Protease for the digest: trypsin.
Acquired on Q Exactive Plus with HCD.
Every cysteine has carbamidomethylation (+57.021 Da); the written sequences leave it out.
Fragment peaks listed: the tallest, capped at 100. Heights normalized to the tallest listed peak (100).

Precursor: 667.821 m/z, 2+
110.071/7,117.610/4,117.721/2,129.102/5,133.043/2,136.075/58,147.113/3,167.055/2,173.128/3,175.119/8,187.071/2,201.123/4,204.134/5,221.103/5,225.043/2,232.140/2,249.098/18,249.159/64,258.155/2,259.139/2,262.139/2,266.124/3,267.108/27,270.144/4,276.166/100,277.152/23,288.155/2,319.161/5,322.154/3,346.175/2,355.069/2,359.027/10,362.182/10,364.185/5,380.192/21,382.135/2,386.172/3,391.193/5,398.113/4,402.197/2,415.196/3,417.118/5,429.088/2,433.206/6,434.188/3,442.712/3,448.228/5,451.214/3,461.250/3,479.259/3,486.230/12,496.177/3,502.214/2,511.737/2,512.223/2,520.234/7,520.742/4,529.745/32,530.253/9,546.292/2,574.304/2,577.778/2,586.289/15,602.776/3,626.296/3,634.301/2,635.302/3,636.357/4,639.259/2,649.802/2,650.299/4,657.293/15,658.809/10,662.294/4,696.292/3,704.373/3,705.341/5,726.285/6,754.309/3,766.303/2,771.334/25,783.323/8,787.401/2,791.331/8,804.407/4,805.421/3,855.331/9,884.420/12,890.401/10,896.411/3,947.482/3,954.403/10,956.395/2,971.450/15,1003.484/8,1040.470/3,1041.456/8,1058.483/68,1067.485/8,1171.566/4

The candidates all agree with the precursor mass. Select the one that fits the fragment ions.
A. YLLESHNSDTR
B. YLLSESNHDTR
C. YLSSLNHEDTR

Pick C, YLSSLNHEDTR. Series b and y, matched ions: 8 for A, 8 for B and 18 for C.

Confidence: 0.99
Fragment ions:
y2	276.166
y9	1058.483
a2	249.159
imm Y	136.075
y9 2+	529.745
y6	771.334
b2	277.152
y8	971.450
y5	657.293
y10 2+	586.289
y7	884.420
y8 2+	486.230
p-H2O 2+	658.809
y1	175.119
b9-H2O	1041.456
y4	520.234
imm H	110.071
b4-H2O	433.206
y3	391.193
b3	364.185
y9-H2O 2+	520.742
y10	1171.566
internal LSS-H2O	270.144
internal LS	201.123
y6-NH3	754.309
y9-H2O	1040.470
internal LS-CO	173.128
y7 2+	442.712
y6 2+	386.172
b4	451.214
internal NHED	496.177
internal HED	382.135
y10-NH3 2+	577.778
b5-H2O	546.292
b3-H2O	346.175
y2-H2O	258.155
internal LSS	288.155
internal SSLN	402.197
y2-NH3	259.139
Apparently also in the isolation window: EHLVESGM[Oxidation]EMR [z=2] - b2 267.108, b3 380.192, b4 479.259, y5 639.259, y6 726.285, y7 855.331, y8 954.403, y9 1067.485